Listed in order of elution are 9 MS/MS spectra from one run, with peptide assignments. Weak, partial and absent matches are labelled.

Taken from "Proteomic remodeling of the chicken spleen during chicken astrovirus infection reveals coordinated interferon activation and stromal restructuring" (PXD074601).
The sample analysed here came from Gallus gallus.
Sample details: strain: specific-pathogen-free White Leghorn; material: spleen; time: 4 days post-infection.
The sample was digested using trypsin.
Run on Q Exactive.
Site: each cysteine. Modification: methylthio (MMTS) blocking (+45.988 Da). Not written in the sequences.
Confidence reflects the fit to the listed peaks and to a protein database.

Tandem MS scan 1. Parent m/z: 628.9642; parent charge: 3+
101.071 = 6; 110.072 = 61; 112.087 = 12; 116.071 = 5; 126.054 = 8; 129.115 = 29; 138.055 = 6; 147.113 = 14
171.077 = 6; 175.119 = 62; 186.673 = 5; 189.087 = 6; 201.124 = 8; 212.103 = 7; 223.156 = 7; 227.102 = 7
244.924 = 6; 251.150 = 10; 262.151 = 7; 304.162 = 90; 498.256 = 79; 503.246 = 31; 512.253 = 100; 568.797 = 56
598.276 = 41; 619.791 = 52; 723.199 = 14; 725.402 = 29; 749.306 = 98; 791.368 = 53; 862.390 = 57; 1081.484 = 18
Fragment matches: 175.119: y1, 304.162: y2, 749.306: y6, 862.390: y7, 512.253: b9^2, 568.797: b10^2, 791.368: b14^2, 503.246: b9-H2O^2, 171.077: internal ST-H2O, 189.087: internal ST, 223.156: internal HI-CO, 251.150: internal HI, 110.072: imm. H, 112.087: imm. R-NH3, 129.115: imm. R
Best hit: NRKPSDSTHITNDDER (90%)

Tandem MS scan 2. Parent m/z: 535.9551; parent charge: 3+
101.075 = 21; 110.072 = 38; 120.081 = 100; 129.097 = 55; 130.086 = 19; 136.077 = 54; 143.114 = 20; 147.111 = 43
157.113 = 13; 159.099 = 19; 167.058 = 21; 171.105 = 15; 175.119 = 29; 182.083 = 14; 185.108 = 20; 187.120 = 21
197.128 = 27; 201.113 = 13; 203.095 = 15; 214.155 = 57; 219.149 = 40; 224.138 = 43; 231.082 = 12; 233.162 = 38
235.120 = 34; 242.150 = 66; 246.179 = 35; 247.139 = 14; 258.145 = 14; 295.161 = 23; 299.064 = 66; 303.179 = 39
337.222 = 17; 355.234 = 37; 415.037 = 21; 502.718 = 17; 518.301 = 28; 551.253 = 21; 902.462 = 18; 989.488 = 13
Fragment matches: 175.119: y1, 303.179: y2, 902.462: y7, 989.488: y8, 219.149: a2, 258.145: internal SVA, 110.072: imm. H, 120.081: imm. F
Best hit: VFSVAISPHHLDQR (90%)

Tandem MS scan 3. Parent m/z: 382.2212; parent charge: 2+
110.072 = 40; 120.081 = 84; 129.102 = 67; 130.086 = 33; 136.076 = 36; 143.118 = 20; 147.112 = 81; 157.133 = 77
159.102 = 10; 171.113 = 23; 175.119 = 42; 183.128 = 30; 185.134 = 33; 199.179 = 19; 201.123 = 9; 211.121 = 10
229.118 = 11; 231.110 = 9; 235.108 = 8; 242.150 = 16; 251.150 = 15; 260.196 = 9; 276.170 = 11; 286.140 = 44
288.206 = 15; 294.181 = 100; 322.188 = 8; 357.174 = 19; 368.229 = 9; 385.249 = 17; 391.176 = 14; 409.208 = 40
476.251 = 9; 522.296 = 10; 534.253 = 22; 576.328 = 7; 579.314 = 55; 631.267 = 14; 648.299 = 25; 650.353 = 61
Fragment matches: 147.112: y1, 294.181: y2, 409.208: y3, 522.296: y4, 579.314: y5, 650.353: y6, 242.150: b3, 129.102: y1-H2O, 130.086: y1-NH3, 276.170: y2-H2O, 157.133: a2, 143.118: internal GI-CO, 171.113: internal GI, 201.123: internal ID-CO, 229.118: internal ID, 286.140: internal GID, 357.174: internal AGID, 120.081: imm. F
Best hit: LAGIDFK (99%)

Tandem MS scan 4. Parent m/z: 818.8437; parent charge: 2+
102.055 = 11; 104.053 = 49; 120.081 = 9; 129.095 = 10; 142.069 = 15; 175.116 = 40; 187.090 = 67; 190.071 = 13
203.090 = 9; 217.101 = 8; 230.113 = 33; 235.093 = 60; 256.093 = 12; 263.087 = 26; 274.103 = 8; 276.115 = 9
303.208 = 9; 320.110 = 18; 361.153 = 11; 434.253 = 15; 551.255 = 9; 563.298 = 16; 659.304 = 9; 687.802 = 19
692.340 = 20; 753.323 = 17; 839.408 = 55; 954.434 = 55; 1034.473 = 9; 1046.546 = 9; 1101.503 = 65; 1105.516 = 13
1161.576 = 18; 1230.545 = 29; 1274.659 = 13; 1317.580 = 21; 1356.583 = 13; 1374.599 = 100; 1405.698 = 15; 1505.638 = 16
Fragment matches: 434.253: y3, 563.298: y4, 692.340: y5, 839.408: y6, 954.434: y7, 1101.503: y8, 551.255: y8^2, 1230.545: y9, 1317.580: y10, 1374.599: y11, 687.802: y11^2, 1505.638: y12, 753.323: y12^2, 263.087: b2, 320.110: b3, 1356.583: y11-H2O, 235.093: a2, 256.093: internal GSE-H2O, 274.103: internal GSE, 102.055: imm. E, 104.053: imm. M, 120.081: imm. F
Best hit: MMGSEFDFEEMKR (99%)

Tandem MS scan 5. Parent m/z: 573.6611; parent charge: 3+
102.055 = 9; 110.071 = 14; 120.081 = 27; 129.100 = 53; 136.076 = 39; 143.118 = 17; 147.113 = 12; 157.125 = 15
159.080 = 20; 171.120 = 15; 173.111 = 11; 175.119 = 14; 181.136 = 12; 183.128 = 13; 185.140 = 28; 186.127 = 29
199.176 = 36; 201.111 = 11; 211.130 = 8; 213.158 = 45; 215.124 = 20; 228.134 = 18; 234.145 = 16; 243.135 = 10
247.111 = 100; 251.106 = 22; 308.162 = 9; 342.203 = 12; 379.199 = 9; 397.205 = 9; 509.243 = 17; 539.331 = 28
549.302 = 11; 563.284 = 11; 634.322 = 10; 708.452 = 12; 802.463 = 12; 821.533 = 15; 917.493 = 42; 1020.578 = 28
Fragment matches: 147.113: y1, 234.145: y2, 1020.578: y9, 102.055: imm. E, 120.081: imm. F
Best hit: TGLELGKPTQFTVLSK (60%)

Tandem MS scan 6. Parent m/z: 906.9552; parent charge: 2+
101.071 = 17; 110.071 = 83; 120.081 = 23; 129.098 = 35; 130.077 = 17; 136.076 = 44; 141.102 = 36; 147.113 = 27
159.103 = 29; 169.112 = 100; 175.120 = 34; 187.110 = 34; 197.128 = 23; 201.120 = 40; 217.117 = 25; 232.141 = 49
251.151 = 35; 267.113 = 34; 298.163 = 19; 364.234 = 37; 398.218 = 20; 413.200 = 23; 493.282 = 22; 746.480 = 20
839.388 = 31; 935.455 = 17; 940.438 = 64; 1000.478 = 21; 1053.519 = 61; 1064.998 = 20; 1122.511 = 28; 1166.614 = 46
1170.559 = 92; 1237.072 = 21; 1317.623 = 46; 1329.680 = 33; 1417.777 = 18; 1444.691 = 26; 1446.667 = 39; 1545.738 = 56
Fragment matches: 175.120: y1, 232.141: y2, 839.388: y7, 940.438: y8, 1053.519: y9, 1166.614: y10, 1329.680: y11, 1444.691: y12, 1545.738: y13, 141.102: a2, 413.200: internal PVTD, 136.076: imm. Y
Best hit: APVTDYLLTYESIDGR (99%)
Probably co-isolated: IIHEFPEYFPFGTGR (2+), giving 364.234: b3, 1170.559: y10, 1317.623: y11, 1446.667: y12

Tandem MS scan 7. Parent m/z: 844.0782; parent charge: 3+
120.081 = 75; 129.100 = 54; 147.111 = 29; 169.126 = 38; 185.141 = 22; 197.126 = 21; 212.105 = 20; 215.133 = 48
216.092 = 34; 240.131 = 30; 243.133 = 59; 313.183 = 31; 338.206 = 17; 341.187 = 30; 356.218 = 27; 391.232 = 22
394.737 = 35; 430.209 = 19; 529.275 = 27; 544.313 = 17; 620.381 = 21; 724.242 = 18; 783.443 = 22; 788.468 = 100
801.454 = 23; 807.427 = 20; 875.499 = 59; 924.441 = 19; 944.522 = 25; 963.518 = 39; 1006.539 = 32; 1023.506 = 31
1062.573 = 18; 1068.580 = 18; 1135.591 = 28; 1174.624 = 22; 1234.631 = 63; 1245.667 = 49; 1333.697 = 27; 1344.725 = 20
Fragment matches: 147.111: y1, 620.381: y6, 788.468: y8, 394.737: y8^2, 875.499: y9, 1006.539: y10, 1135.591: y11, 801.454: b7, 240.131: b2-H2O, 783.443: b7-H2O, 430.209: internal PAGGF, 529.275: internal PAGGFV, 544.313: internal PLSFV, 724.242: internal PNSCFE, 120.081: imm. F
Best hit: EKPLSFVPNSCFEMSPAGGFVLK (90%)
Probably co-isolated: EILVGDVGVTVTDPFK (2+), giving 243.133: b2, 356.218: b3, 391.232: y3, 807.427: y7, 963.518: y9, 1234.631: y12, 1333.697: y13

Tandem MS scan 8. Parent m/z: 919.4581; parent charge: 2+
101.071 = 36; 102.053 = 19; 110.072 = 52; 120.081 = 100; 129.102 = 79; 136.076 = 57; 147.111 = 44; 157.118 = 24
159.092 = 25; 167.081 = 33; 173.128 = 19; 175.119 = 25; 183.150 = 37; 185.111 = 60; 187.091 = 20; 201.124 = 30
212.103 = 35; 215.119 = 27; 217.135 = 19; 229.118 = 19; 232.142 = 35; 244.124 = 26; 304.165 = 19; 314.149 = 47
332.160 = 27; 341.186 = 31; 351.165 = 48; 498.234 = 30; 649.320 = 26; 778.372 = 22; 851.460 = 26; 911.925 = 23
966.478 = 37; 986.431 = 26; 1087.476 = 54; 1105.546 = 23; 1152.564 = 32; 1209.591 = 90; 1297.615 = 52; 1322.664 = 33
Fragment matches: 147.111: y1, 851.460: y7, 966.478: y8, 1152.564: y9, 1209.591: y10, 1322.664: y11, 129.102: y1-H2O, 167.081: b2-H2O, 351.165: b4-H2O, 498.234: b5-H2O, 314.149: internal PSF-H2O, 332.160: internal PSF, 101.071: imm. Q, 120.081: imm. F, 159.092: imm. W
Best hit: [Acetyl]-AAPSFLGWDFSTQQLK (90%)

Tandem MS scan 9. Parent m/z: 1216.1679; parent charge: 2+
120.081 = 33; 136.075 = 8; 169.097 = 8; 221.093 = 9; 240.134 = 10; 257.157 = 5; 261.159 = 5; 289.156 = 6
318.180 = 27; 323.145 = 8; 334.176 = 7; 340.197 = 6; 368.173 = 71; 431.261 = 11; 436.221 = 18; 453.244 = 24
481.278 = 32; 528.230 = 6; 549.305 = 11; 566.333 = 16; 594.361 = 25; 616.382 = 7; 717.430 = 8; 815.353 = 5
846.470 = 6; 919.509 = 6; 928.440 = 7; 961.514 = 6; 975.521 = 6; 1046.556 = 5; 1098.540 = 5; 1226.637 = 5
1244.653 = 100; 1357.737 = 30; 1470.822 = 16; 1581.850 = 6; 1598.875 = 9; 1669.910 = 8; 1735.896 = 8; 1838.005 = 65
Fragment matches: 616.382: y5, 717.430: y6, 846.470: y7, 975.521: y8, 1046.556: y9, 1244.653: y11, 1357.737: y12, 1470.822: y13, 1598.875: y14, 1669.910: y15, 1838.005: y17, 919.509: y17^2, 221.093: b2, 961.514: b9, 1226.637: y11-H2O, 1581.850: y14-NH3, 169.097: internal PA, 240.134: internal PAA, 261.159: internal FL, 318.180: internal GFL, 481.278: internal PAAQI, 528.230: internal PTAEE, 594.361: internal PAAQII, 120.081: imm. F, 136.075: imm. Y
Best hit: YGFLLPAAQIIPTAEETWLGLK (98%)